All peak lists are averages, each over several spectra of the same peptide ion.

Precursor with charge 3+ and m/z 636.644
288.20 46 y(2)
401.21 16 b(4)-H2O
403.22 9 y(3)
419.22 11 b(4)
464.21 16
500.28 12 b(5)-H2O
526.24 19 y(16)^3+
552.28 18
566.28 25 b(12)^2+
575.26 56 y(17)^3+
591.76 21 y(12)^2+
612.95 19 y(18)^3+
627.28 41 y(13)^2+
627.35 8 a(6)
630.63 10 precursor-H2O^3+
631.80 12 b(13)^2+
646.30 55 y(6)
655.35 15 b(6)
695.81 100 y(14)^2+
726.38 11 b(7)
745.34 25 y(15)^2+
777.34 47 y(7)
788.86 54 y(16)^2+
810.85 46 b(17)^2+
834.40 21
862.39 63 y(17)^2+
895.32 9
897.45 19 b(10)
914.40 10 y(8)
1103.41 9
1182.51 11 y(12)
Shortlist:
1. ALFSVHAGGGPHMGADDLR | 99%
Modifications: none
Matched intensity: 91%
Bond coverage: 13 of 18
Order taken from the database: G14-D16, L18-R19

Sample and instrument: Sample source (organism): Zea mays. Fragment ions were generated by CID.